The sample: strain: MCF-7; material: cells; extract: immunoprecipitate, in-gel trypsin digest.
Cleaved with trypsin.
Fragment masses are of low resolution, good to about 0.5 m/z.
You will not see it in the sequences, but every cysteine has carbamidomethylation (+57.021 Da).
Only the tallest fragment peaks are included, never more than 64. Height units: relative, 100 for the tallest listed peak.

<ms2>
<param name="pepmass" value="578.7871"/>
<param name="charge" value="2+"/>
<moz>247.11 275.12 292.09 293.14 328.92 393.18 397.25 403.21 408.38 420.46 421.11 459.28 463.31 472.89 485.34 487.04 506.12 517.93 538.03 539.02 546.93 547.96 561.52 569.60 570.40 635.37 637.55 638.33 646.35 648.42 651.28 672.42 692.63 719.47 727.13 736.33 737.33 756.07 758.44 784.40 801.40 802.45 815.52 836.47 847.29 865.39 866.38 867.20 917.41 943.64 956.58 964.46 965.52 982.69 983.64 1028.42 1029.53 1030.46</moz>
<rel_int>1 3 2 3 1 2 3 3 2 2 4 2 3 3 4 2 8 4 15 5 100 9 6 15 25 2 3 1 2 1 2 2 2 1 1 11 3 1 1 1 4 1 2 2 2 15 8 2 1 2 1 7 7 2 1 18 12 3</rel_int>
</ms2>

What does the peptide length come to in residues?
The peptide has 9 residues.

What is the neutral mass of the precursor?
Applying (m/z − 1.00728) × 2 yields 1155.560 Da.

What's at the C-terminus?
Arginine (R).

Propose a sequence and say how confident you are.
KYETELAM[Oxidation]R 0.99

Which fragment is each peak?
275.12: b2-NH3, 403.21: b3-H2O, 421.11: b3, 506.12: y4, 569.60: precursor-H2O²⁺, 635.37: y5, 651.28: b5, 736.33: y6, 737.33: y6+i, 847.29: y7-H2O, 865.39: y7, 866.38: y7+i, 964.46: b8-H2O, 1028.42: y8, 1029.53: y8+i